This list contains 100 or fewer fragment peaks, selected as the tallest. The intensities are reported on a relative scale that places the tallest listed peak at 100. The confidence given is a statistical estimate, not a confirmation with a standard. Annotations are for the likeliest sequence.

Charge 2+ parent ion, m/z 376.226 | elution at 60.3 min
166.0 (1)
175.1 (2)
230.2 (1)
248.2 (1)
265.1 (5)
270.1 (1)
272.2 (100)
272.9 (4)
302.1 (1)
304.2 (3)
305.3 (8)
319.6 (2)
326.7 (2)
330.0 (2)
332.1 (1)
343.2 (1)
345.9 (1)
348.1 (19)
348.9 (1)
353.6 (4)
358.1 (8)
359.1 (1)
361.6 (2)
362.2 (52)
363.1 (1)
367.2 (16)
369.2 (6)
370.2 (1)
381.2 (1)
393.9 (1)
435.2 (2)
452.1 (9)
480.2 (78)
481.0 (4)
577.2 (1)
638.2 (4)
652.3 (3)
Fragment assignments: y2 = 272.2, p-H2O++ = 367.2, y3 = 369.2, y3 isotope = 370.2, a5 = 452.1, b5 = 480.2, b5 isotope = 481.0
Top hit: (+42.01)-LLGGPPR - moderate

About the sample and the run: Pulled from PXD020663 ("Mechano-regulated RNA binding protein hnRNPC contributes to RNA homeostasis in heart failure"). Material from Homo sapiens was analysed. Cleaved with trypsin. Precursors were fragmented using CID; instrument: Orbitrap Fusion Lumos. Fragment tolerance: 0.5 m/z.